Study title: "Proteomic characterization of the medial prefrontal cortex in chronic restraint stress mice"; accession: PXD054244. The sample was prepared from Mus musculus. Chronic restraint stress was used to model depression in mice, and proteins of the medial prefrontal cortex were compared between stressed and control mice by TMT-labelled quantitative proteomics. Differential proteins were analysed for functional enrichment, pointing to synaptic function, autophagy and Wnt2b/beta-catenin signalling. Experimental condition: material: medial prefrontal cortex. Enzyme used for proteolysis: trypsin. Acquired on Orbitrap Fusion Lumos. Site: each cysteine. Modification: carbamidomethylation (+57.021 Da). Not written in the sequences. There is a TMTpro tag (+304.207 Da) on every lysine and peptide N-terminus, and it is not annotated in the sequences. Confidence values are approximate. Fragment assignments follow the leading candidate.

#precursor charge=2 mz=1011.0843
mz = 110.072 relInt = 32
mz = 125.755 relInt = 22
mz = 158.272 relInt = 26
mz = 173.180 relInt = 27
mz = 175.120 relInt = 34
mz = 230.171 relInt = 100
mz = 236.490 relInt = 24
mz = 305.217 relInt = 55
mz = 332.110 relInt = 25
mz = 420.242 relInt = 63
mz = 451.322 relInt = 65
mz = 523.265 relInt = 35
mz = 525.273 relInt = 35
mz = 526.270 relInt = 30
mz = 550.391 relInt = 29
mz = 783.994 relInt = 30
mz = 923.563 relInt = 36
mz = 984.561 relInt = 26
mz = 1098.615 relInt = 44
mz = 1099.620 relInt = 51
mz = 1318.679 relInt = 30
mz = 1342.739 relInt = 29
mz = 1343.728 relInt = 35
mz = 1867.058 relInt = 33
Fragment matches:
ion	m/z
whole tag	305.217
b1	420.242
y1	451.322
y2	550.391
y5	923.563
b4	1098.615
b4 M+1	1099.620
b6	1342.739
Proposed peptide: DMKDMLEVK
Posterior probability: 0.99
Modifications: only the fixed ones; Calculated monoisotopic mass: 2020.1519 Da; Bonds covered: 5 of 8; From protein: ERC protein 2 (Erc2, Q6PH08); Residues: 529-537; Taxon: Mus musculus; Neutral mass: 2020.154 Da